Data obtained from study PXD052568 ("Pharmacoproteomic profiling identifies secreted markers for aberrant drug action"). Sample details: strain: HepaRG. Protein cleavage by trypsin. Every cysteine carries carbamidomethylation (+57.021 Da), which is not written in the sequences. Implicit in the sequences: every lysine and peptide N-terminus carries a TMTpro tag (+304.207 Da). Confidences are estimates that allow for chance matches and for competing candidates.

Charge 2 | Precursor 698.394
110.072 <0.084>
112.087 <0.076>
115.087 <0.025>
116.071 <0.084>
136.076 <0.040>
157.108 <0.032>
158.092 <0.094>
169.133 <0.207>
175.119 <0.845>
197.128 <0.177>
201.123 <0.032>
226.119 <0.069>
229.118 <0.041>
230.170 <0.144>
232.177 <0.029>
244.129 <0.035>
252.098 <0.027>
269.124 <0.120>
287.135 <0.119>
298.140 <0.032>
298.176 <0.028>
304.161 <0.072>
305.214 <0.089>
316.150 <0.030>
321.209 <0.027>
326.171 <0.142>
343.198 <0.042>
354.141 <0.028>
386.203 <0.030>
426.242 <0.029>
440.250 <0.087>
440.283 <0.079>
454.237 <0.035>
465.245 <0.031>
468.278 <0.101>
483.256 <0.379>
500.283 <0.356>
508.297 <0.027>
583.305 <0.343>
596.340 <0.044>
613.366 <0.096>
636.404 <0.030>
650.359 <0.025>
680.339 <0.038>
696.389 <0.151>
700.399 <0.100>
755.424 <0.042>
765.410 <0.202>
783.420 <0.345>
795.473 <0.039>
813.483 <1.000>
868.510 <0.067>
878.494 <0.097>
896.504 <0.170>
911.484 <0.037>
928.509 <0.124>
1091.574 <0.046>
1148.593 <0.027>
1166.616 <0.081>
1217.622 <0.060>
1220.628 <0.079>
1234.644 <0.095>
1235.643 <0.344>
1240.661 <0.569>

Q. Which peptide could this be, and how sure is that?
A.
- YDLSLPVER, 99%

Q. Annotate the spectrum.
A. y1+ 175.119; y2+ 304.161; y4+ 500.283; y5+ 613.366; y6+ 700.399; y7+ 813.483; y8+ 928.509; b1+ 468.278; b2+ 583.305; b3+ 696.389; b4+ 783.420; b5+ 896.504; y1-H2O+ 157.108; y1-NH3+ 158.092; y2-NH3+ 287.135; y3-NH3+ 386.203; y4-NH3+ 483.256; y5-NH3+ 596.340; y7-H2O+ 795.473; y8-NH3+ 911.484; b4-H2O+ 765.410; b5-H2O+ 878.494; a1+ 440.283; a4+ 755.424; a5+ 868.510; internal PV-CO 169.133; internal PV 197.128; internal LS 201.123; internal DL 229.118; internal DLS-H2O 298.140; internal SLP 298.176; internal DLS 316.150; internal PVE 326.171; immonium R-NH3 112.087; immonium Y 136.076; tag ion 305.214

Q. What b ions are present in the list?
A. b1, b2, b3, b4 and b5.